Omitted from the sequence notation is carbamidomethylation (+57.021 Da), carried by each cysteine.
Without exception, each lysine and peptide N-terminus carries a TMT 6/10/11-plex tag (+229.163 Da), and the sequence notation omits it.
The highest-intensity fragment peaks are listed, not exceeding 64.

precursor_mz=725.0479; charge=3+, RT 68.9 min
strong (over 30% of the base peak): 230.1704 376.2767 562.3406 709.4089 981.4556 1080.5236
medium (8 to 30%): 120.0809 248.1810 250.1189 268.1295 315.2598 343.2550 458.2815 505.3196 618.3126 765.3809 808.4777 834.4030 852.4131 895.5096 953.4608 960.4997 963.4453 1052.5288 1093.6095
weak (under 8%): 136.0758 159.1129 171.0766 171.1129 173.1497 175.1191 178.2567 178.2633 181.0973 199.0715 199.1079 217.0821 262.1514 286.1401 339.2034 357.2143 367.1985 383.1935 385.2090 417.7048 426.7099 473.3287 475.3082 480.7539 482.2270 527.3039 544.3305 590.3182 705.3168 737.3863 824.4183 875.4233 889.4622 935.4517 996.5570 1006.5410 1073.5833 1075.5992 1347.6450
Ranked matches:
1) IDCFSEVPTSVFGEK (99%)
Modifications: only the fixed ones; Precursor error: +1.8 ppm; Share of listed intensity explained: 85%; Bond coverage: 14 of 14; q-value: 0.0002; Protein: Nucleolar protein 56 (Nop56, G3H451); Location: 382-396; Organism: Cricetulus griseus; Precursor neutral mass: 2172.122 Da
Fragment annotation: 120.0809 (immonium F), 171.1129 (internal PT-CO), 181.0973 (internal PT-H2O), 199.0715 (internal SE-H2O), 199.1079 (internal PT), 217.0821 (internal SE), 230.1704 (tag ion), 268.1295 (internal PTS-H2O), 286.1401 (internal PTS), 315.2598 (a1), 343.2550 (b1), 376.2767 (y1), 385.2090 (internal VPTS), 458.2815 (b2), 505.3196 (y2), 544.3305 (y3-H2O), 562.3406 (y3), 590.3182 (a3), 618.3126 (b3), 709.4089 (y4), 737.3863 (a4), 765.3809 (b4), 808.4777 (y5), 824.4183 (a5), 834.4030 (b5-H2O), 852.4131 (b5), 895.5096 (y6), 953.4608 (a6), 963.4453 (b6-H2O), 981.4556 (b6), 996.5570 (y7), 1052.5288 (a7), 1075.5992 (y8-H2O), 1080.5236 (b7), 1093.6095 (y8), 1347.6450 (b10-H2O)

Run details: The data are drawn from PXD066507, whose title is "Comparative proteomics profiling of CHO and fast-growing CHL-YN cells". The specimen is from Cricetulus griseus. Experimental condition: tmt channels: CHO-K1-IgG cells, CHL-YN-IgG cells, lung tissue (triplicates); fraction: 12. The protein sample was treated with trypsin for digestion. Acquired on Orbitrap Fusion Lumos with HCD.